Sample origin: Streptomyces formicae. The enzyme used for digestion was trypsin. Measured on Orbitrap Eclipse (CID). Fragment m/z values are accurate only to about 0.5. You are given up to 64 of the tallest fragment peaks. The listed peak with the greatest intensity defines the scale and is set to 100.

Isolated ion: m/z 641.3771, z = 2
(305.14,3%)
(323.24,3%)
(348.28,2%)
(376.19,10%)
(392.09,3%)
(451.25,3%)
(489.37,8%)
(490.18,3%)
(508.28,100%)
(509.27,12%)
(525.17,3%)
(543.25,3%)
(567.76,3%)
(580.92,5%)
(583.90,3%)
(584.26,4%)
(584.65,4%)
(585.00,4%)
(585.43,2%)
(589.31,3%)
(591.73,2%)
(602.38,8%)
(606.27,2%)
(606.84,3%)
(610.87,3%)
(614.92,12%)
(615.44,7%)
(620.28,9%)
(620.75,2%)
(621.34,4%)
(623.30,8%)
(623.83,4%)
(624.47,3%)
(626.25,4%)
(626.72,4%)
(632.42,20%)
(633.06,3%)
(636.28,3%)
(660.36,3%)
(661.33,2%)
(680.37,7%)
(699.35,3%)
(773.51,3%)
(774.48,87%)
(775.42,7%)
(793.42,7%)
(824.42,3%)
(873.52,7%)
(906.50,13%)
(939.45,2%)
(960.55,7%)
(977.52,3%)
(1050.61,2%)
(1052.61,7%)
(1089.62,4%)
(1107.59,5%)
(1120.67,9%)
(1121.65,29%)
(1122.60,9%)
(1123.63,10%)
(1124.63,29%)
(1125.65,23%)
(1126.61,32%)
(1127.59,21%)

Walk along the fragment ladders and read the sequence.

The precursor is at m/z 641.3771, its charge is 2+, and its neutral mass is 1280.740 Da.

y series, read from the C-terminus, starting from water plus a proton (19.018):
y? 508.28: +489.26 = a gap (could be G + K(+304.21), in either order)
y? 623.30: +115.02 = D
y? 680.37: +57.07 = G
y? 793.42: +113.05 = L/I
y? 906.50: +113.08 = L/I
Last y -> MH+ (whole peptide): 375.25 = A with the terminal +304.21

b series, read from the N-terminus, beginning at a proton (1.007):
b1 376.19: +375.18 = A with the terminal +304.21
b2 489.37: +113.18 = L/I
b3 602.38: +113.01 = L/I
b5 774.48: +172.10 = a gap (could be A + T, or D + G, in either order)
b6 873.52: +99.04 = V
b7 960.55: +87.03 = S
b8 1107.59: +147.04 = F
The gap from the last b ion to the whole peptide (MH+, less water) is 156.15, which corresponds to R

Peptide match [TMTpro]-ALLGDVSFR; calc. mass 1280.741 Da. Caveat: nothing in these steps tells L from I.

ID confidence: almost certain, 99%
Fragment annotation: 305.14 is y2-17, 348.28 is a1, 376.19 is b1, 489.37 is b2, 508.28 is y4, 509.27 is y4 iso1, 602.38 is b3, 606.27 is y5-17, 623.30 is y5, 632.42 is p-18^2+, 680.37 is y6, 774.48 is b5, 793.42 is y7, 873.52 is b6, 906.50 is y8, 960.55 is b7, 1089.62 is b8-18, 1107.59 is b8